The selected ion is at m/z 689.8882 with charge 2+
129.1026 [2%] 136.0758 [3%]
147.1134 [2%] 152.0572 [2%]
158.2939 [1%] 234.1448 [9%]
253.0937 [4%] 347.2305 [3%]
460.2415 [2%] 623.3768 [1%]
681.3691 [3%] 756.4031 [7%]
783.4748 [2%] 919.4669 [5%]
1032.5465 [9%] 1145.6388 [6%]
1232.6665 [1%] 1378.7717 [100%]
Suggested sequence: RAQSVVDYLISK
Est. probability: 0.90
Modifications: none
Molecular formula: C61H103N17O19
Precursor error: +0.2 ppm
Explained intensity: 94%
Bonds covered: 5 of 11
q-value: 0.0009
Source protein: Outer membrane protein A (ompA, P0A911)
Position in protein: 277-288
Taxon: Escherichia coli
Neutral mass: 1377.762 Da
Residues the ladder does not order: R1-D7
Peak labels: 147.1134 y1, 234.1448 y2, 347.2305 y3, 623.3768 y5, 756.4031 b7, 919.4669 b8, 460.2415 b8 2+, 1032.5465 b9, 1145.6388 b10, 1232.6665 b11, 129.1026 y1-H2O, 681.3691 parent-NH3 2+, 1378.7717 parent, 136.0758 imm. Y

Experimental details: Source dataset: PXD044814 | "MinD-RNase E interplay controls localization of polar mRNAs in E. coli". The material is from Escherichia coli. Conditions of this sample: strain: chi1488 (minicell-producing); material: minicells (cell poles); extract: anti-GFP pull-down of MS2-GFP-bound RNA, on-bead tryptic digest. enzyme=trypsin. The peptides were measured on Q Exactive Plus. Processing: isotope clusters collapsed and converted to charge 1; other peaks left as measured.